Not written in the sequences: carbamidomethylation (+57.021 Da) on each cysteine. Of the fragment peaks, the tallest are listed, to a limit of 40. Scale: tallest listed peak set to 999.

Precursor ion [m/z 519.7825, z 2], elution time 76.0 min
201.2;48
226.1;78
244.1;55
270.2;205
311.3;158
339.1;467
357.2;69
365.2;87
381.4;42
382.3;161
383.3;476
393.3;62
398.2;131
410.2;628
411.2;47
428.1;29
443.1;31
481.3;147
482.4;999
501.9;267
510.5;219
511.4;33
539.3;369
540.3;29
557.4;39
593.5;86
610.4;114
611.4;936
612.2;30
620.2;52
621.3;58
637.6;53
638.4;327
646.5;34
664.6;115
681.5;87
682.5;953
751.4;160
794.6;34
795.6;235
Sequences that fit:
* ENLAEVLDK(+8.01) 99%
Molecular formula: C38[13C]6H75N9[15N]2O17 | Theoretical neutral mass: 1037.5484 Da | Explained intensity: 78% | Backbone bonds with an ion: 6 of 8 | Precursor neutral mass: 1037.550 Da | Order not shown by the fragments: E1-N2, D8-K9
Explained peaks:
201.2;48 "?"
226.1;78 "b2-H2O"
244.1;55 "b2"
270.2;205 "y2"
311.3;158 "?"
339.1;467 "b3-H2O"
357.2;69 "b3"
365.2;87 "y3-H2O"
381.4;42 "?"
382.3;161 "?"
383.3;476 "y3"
393.3;62 "?"
398.2;131 "y7^2"
410.2;628 "b4-H2O"
411.2;47 "?"
428.1;29 "b4"
443.1;31 "?"
481.3;147 "?"
482.4;999 "y4"
501.9;267 "?"
510.5;219 "?"
511.4;33 "?"
539.3;369 "b5-H2O"
540.3;29 "?"
557.4;39 "b5"
593.5;86 "y5-H2O"
610.4;114 "?"
611.4;936 "y5"
612.2;30 "?"
620.2;52 "?"
621.3;58 "?"
637.6;53 "?"
638.4;327 "b6-H2O"
646.5;34 "?"
664.6;115 "?"
681.5;87 "?"
682.5;953 "y6"
751.4;160 "b7-H2O"
794.6;34 "?"
795.6;235 "y7"

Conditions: Sample: Staphylococcus aureus subsp. aureus str. Newman. enzyme=trypsin. Peptides were fragmented with CID. Fragment m/z values are accurate only to about 0.5.